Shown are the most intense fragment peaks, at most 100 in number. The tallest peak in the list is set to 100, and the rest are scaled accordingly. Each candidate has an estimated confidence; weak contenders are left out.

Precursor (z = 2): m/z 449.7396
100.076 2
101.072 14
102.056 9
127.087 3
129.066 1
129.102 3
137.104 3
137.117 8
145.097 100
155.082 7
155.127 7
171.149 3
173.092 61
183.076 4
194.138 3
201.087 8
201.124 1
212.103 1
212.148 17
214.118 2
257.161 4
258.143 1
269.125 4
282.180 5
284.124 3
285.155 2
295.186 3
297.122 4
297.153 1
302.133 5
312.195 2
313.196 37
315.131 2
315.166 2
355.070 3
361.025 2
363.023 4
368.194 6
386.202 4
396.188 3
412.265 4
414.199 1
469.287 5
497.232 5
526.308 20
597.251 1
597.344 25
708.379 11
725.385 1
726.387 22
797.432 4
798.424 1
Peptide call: TAEAGGVTGK[Label:13C(6)15N(2)]
Confidence in the match: very strong
Modified residues: a heavy SILAC label on K10 | Precursor error: -0.1 ppm | Bond coverage: 9 of 9 | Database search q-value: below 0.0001 | Protein: Poly [ADP-ribose] polymerase 1 (PARP1, P09874) | Position in protein: 88-97 | Order not shown by the fragments: none
Ion assignments: AG-CO internal = 101.072, imm. E = 102.056, AG internal = 129.066, y1-H2O = 137.117, a2 = 145.097, b2-H2O = 155.082, y1 = 155.127, b2 = 173.092, AE-H2O internal = 183.076, y2-H2O = 194.138, AE internal = 201.087, VT internal = 201.124, y2 = 212.148, GGV internal = 214.118, GVT internal = 258.143, b3-H2O = 284.124, AGGV internal = 285.155, y3-H2O = 295.186, b3 = 302.133, y3 = 313.196, EAGG internal = 315.131, GGVT internal = 315.166, y4 = 412.265, y5 = 469.287, y6 = 526.308, y7 = 597.344, y8-H2O = 708.379, y8 = 726.387, y9 = 797.432

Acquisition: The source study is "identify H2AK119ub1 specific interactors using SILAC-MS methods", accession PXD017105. The sample was obtained from Homo sapiens. Conditions of this sample: strain: HEK293T; material: nuclear extract pull-down; extract: mononucleosome pull-down, in-gel digest; bait: H2AK119ub1 mononucleosome and unmodified H2A mononucleosome mixed. Protease used: trypsin. The mass spectrometer used was Q Exactive, with HCD as the fragmentation method.